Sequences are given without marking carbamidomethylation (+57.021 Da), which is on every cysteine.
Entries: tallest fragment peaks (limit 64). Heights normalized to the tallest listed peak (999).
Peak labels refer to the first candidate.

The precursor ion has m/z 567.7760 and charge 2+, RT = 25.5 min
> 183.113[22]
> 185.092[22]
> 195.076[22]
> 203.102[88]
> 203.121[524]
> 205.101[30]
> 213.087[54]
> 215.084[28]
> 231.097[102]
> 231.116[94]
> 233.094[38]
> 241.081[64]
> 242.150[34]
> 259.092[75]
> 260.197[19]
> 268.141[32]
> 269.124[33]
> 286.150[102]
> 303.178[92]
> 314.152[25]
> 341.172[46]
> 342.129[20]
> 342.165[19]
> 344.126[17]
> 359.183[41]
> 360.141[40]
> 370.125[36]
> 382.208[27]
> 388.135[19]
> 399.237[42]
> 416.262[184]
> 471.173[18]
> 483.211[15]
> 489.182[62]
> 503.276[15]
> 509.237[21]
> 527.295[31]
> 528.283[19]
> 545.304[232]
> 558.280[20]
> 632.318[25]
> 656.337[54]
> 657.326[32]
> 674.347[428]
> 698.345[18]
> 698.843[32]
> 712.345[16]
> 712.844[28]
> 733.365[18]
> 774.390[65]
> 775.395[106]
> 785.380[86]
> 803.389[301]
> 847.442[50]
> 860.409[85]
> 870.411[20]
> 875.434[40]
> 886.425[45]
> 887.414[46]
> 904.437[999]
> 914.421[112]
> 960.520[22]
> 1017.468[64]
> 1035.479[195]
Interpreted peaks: y7 = 904.437; a2 = 203.121; y5 = 674.347; y6 = 803.389; y4 = 545.304; y8 = 1035.479; y3 = 416.262; TE internal = 231.097; y2-NH3 = 286.150; b2 = 231.116; y2 = 303.178; TE-CO internal = 203.102; y6-H2O = 785.380; EE internal = 259.092; EE-H2O internal = 241.081; y8-H2O = 1017.468; TEEE internal = 489.182; TE-H2O internal = 213.087; y5-H2O = 656.337; y7-NH3 = 887.414; y7-H2O = 886.425; y3-NH3 = 399.237; TEE internal = 360.141; MT internal = 233.094; EEE-H2O internal = 370.125; LQ internal = 242.150; y5-NH3 = 657.326; y4-H2O = 527.295; MT-CO internal = 205.101; MT-H2O internal = 215.084; b3-H2O = 314.152; y8-H2O^2 = 509.237; TEE-H2O internal = 342.129; EEE internal = 388.135; y4-NH3 = 528.283
Suggested sequence: VMTEEELQR (very high)
Mods: none; Chemical formula: C46H79N13O18S; Precursor error: -1.1 ppm; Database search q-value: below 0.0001; Protein: Uncharacterized protein (LMXM_36_5290, E9ATW3); Position in protein: 13-21; Species: Leishmania mexicana; Precursor neutral mass: 1133.537 Da; Stretches of unproven order: Q8-R9

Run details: Taxonomy: Leishmania mexicana MHOM/GT/2001/U1103. Recorded for this sample: strain: MHOM/GT/2001/U1103 Cas9 T7; material: flagellar skeletons (axonemes) of promastigotes; genotype: parental (Cas9 T7); extract: detergent- and salt-insoluble flagellar skeleton fraction. Protease: trypsin. The instrument in this experiment was Q Exactive; ions were fragmented by HCD.